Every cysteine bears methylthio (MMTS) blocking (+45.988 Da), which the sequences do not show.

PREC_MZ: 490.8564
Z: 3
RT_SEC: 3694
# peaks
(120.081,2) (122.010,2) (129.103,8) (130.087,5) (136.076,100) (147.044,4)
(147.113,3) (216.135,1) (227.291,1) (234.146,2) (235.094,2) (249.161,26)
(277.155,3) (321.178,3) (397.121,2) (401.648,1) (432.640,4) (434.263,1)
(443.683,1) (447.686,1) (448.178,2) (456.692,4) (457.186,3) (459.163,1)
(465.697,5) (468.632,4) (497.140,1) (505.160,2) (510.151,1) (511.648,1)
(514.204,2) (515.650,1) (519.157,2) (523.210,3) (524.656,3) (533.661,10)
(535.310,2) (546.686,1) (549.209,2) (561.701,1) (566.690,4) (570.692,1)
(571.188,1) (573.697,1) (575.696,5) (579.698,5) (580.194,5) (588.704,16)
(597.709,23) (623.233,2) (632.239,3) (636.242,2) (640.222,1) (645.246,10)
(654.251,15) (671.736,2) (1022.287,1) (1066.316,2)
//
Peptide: YICDNQDTISSK with a calcium ion in place of two protons (+37.947 Da); the site is not settled
Probability correct: 0.90
Also possible: none found
Protein: Albumin (ALB, P02769); Protein's organism: Bos taurus; Neutral mass: 1469.547 Da
Peaks accounted for:
129.103,y1-H2O+
130.087,y1-NH3+
136.076,Imm-Y
147.113,y1+
216.135,y2-H2O+
234.146,y2+
249.161,a2+
277.155,b2+
321.178,y3+
434.263,y4+
514.204,y9-H2O++
523.210,y9++
535.310,y5+
588.704,y10-H2O++
597.709,y10++
645.246,y11-H2O++
654.251,y11++

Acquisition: Biological source: Arabidopsis thaliana. Recorded for this sample: strain: Col-0; material: seedlings, 7-day-old; extract: streptavidin pull-down of biotinylated proteins, on-bead trypsin digest. Proteolysis: trypsin. Acquisition: HCD on Orbitrap Exploris 480.